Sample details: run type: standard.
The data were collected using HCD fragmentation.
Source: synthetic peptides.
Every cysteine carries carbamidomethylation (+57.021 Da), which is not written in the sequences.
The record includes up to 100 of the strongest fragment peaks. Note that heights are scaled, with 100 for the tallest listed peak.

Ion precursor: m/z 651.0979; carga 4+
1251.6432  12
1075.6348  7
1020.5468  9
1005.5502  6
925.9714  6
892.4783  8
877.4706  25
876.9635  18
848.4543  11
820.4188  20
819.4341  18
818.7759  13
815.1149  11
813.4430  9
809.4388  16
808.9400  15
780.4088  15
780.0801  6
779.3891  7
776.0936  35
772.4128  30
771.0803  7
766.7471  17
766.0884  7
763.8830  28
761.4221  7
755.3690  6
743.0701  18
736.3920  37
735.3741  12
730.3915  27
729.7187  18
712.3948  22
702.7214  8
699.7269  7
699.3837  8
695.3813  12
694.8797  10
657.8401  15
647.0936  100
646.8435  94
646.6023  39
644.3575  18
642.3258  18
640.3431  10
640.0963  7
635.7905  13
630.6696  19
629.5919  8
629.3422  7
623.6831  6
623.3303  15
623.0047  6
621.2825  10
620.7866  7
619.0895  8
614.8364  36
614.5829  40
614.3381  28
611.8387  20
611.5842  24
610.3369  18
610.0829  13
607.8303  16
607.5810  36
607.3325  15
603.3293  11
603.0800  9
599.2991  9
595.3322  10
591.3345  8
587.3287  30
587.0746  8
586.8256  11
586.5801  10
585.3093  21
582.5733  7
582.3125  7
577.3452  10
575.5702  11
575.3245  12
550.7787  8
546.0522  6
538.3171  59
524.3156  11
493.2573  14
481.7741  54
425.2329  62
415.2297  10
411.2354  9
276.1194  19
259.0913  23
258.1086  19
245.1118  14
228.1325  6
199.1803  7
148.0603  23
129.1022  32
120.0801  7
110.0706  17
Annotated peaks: 148.0603 is y1 +E, 276.1194 is y2 +Q, 735.3741 is y6, 848.4543 is y7 +L, 493.2573 is y8++ +H, 550.7787 is y9++ +D, 657.8401 is y11++ +TL, 763.8830 is y13++ +PD, 820.4188 is y14++ +L, 876.9635 is y15++ +L, 630.6696 is y16+++ +H, 729.7187 is y19+++ +PSI, 772.4128 is y21+++ +GA, 815.1149 is y22+++ +K, 611.5842 is y22++++, 629.3422 is y23++++ +A, 415.2297 is b5, 712.3948 is b8 +PSI, 425.2329 is b9++ +H, 481.7741 is b10++ +L, 1075.6348 is b11 +L, 538.3171 is b11++, 644.3575 is b13++ +PD, 694.8797 is b14++ +T, 808.9400 is b16++ +LD, 877.4706 is b17++ +H, 585.3093 is b17+++, 623.0047 is b18+++ +L, 699.3837 is b20+++ +KT, 743.0701 is b21+++ +M, 776.0936 is b22+++ +V, 818.7759 is b23+++ +Q, 258.1086 is y2-H2O, 259.0913 is y2-NH3, 755.3690 is y13-NH3++, 695.3813 is b8-NH3, 646.6023 is precursor-H2O++++, 646.8435 is precursor-NH3++++, 228.1325 is int(VQ), 110.0706 is H immonium, 611.8387 is y22++++ iso1, 629.5919 is y23++++ iso1, 647.0936 is precursor-NH3++++ iso1, 809.4388 is b16++ iso1
Proposed peptide: SAKGAPSIHLLPDTLDHLKTMVQE (confidence 0.99)
Modified residues: none | Formula: C114H189N31O36S | Monoisotopic mass: 2600.3632 Da | Precursor mass error: -0.3 ppm | Matched intensity: 58% | Bond coverage: 18 of 23